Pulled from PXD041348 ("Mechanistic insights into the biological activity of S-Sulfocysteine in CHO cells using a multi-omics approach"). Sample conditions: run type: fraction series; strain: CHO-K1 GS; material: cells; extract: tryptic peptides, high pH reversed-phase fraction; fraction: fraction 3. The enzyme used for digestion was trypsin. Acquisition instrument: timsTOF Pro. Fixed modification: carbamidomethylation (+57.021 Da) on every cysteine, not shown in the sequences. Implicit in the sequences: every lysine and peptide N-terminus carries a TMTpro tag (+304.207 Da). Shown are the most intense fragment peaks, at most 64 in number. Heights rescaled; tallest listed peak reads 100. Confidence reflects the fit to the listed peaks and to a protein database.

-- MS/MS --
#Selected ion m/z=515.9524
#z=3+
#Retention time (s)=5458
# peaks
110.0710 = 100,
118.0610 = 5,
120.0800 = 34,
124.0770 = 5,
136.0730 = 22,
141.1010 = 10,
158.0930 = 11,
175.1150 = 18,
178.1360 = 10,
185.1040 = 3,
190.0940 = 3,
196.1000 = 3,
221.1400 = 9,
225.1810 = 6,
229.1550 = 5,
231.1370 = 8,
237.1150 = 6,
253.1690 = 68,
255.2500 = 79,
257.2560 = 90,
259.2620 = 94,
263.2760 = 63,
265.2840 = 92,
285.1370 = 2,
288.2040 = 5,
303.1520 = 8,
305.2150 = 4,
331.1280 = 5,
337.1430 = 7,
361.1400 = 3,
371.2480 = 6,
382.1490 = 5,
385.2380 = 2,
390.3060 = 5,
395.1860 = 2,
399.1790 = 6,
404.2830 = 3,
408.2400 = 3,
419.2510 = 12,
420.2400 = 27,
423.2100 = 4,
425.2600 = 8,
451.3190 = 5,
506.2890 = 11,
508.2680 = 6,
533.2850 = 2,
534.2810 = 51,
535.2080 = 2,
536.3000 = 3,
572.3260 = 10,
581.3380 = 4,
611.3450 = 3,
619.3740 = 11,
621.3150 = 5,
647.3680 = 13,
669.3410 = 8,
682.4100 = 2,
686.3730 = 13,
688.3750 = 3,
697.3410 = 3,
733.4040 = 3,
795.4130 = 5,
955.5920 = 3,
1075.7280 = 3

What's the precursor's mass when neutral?
Evaluating 3 × (m/z − 1.00728) gives 1544.835 Da.

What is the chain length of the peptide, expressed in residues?
A total of 10 residues.

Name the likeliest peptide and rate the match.
1. DNLNVNFHLR, probability 0.99

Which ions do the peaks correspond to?
288.2040 -> y2; 425.2600 -> y3; 572.3260 -> y4; 686.3730 -> y5; 420.2400 -> b1; 534.2810 -> b2; 647.3680 -> b3; 158.0930 -> y1-NH3; 408.2400 -> y3-NH3; 669.3410 -> y5-NH3; 621.3150 -> b8-NH3++; 506.2890 -> a2; 619.3740 -> a3; 399.1790 -> int NFH; 110.0710 -> imm. H; 120.0800 -> imm. F; 305.2150 -> cleaved tag